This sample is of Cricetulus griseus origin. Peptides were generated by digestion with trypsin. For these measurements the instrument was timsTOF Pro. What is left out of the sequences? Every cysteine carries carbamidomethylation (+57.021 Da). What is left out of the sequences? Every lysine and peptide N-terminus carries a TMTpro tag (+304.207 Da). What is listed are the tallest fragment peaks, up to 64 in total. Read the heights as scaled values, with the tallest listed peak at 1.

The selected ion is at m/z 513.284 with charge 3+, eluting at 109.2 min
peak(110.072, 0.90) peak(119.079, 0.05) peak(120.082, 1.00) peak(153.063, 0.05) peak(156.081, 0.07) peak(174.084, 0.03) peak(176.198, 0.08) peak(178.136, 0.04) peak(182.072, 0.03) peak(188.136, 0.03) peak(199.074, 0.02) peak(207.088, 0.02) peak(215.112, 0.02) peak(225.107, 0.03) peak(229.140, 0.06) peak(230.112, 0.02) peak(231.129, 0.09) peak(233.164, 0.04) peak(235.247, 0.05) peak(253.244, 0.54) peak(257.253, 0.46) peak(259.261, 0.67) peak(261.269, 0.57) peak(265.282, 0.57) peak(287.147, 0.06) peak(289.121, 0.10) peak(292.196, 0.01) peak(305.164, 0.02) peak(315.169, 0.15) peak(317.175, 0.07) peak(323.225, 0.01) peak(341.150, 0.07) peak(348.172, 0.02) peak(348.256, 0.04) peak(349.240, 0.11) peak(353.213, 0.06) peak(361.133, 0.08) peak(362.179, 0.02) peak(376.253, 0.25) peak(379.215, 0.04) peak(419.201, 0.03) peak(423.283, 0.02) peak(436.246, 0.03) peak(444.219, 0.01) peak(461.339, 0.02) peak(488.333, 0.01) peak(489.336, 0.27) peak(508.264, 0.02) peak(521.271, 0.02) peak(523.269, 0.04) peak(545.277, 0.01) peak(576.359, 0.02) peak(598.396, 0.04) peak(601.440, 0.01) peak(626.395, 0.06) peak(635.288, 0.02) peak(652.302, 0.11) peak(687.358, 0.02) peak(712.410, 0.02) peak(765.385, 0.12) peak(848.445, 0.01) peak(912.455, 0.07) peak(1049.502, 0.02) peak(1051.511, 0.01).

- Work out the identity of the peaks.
  379.22 y_3 +GFR, 523.27 y_5 +SG, 652.30 y_6 +E, 765.39 y_7 +L, 912.46 y_8 +F, 1049.50 y_9 +H, 376.25 b_1 +A, 489.34 b_2 +L, 626.40 b_3 +H, 305.16 y_2-NH3, 362.18 y_3-NH3, 419.20 y_4-NH3, 635.29 y_6-NH3, 348.26 a_1, 461.34 a_2, 598.40 a_3, 110.07 imm. H, 120.08 imm. F

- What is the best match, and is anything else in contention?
  ALHFLESGGFR [very high]

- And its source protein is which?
  Pyrroline-5-carboxylate reductase (Pycr2, G3HV63), residues 241 to 251.

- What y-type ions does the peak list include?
  y3, y5, y6, y7, y8 and y9.

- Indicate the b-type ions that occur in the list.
  b1, b2 and b3.